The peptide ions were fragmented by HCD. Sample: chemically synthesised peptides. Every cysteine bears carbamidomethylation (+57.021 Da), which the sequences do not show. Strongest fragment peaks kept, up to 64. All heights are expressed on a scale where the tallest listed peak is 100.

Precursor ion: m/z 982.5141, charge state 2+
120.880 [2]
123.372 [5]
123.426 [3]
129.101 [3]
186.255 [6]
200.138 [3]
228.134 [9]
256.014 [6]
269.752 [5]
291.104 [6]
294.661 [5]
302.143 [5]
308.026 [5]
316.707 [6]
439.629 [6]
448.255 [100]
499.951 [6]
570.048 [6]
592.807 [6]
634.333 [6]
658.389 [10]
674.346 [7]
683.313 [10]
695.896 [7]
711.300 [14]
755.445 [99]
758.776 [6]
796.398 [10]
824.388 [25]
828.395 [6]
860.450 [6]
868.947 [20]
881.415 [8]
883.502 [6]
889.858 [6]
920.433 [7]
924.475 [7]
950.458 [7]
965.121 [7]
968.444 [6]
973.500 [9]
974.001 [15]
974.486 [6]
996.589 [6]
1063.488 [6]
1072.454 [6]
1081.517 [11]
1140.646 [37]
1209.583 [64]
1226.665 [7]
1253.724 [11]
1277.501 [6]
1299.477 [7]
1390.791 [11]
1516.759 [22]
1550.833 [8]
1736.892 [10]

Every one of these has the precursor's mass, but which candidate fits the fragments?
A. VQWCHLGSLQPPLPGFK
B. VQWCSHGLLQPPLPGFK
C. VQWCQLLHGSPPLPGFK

Selected: A, VQWCHLGSLQPPLPGFK.

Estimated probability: 0.99
Annotated peaks:
448.255 y4
658.389 y6
755.445 y7
883.502 y8
996.589 y9
1140.646 y11
1253.724 y12
1390.791 y13
695.896 y13(2+)
1550.833 y14
1736.892 y15
868.947 y15(2+)
228.134 b2
711.300 b5
824.388 b6
881.415 b7
968.444 b8
1081.517 b9
1209.583 b10
1516.759 b13
129.101 y1-18
860.450 y15-17(2+)
924.475 y16-17(2+)
200.138 a2
683.313 a5
796.398 a6
973.500 precursor-18(2+)
974.001 precursor-17(2+)